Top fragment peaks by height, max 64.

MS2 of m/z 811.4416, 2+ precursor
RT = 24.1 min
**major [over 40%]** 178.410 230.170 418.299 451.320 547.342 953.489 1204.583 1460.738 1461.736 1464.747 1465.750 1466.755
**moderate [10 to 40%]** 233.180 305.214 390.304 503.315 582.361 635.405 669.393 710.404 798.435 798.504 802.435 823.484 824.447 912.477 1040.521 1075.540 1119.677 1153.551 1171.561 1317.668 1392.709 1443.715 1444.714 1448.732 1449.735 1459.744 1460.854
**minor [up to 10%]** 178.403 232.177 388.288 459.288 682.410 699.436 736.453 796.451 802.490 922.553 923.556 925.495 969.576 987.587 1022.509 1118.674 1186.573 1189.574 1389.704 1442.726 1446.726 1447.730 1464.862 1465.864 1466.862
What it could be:
#1 (+304.21)-IEYNESMK(+304.21): 99%
Monoisotopic mass: 1620.8678 Da
Mass error: +0.5 ppm
Species: Homo sapiens
Neutral mass: 1620.869 Da
Ions assigned: tag ion (305.214) | a1+ (390.304) | b1+ (418.299) | y1+ (451.320) | b2+ (547.342) | y2+ (582.361) | y3+ (669.393) | a3+ (682.410) | b3+ (710.404) | a4+ (796.451) | y4+ (798.435) | parent-H2O++ (802.435) | b4+ (824.447) | y5+ (912.477) | a5+ (925.495) | b5+ (953.489) | b6-H2O+ (1022.509) | b6+ (1040.521) | y6+ (1075.540) | b7-H2O+ (1153.551) | b7+ (1171.561) | y7-H2O+ (1186.573) | y7+ (1204.583)

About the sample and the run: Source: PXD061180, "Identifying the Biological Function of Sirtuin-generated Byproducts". The sample originates from Homo sapiens. enzyme=trypsin. Peptides were fragmented with HCD and the spectra were recorded on Orbitrap Fusion Lumos.